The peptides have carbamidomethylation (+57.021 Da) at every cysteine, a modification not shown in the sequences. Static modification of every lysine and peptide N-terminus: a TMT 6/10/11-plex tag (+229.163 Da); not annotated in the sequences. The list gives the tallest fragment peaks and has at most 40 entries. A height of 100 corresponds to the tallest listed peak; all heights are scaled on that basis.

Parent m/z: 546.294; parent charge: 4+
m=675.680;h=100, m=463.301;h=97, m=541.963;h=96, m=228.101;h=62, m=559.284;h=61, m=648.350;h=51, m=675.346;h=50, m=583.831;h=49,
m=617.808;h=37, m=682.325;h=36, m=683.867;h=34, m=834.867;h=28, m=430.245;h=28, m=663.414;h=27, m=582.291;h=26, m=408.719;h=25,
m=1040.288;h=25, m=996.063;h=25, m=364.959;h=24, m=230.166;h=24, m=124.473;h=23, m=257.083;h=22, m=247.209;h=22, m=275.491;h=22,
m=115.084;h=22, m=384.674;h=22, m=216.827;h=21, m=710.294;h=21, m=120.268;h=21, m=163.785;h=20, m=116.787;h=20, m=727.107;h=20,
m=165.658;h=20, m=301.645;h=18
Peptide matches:
1. EAETRAEFAERTVSK | 0.95
2. EAETRAEFAERSVTK | 0.05
More than one peptide fits the precursor and some of the fragments.
Mods: only the fixed ones
Formula: C88[13C]8H158N24[15N]2O31
Cleavages seen: 10 of 14
Source protein: Tropomyosin alpha-4 chain (Tpm4, Q6IRU2)
Residues: 198-212
Taxon: Mus musculus
Observed mass: 2181.147 Da
Peak labels, assuming the first: 230.166 is tag ion, 408.719 is b5++, 430.245 is b2+, 463.301 is y2+, 541.963 is y12+++, 559.284 is b3+, 582.291 is b8++, 583.831 is y8++, 617.808 is b9++, 648.350 is y9++, 663.414 is y4+, 682.325 is b10++, 683.867 is y10++

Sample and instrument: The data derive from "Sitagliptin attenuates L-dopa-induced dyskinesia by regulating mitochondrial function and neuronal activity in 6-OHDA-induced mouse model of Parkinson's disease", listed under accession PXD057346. The specimen is from Mus musculus. Experimental condition: run type: fraction series; material: striatum; mixed conditions: vehicle + L-dopa and sitagliptin + L-dopa; fraction: fraction 07. Protease used: trypsin. Precursors were fragmented using HCD; instrument: Orbitrap Exploris 240.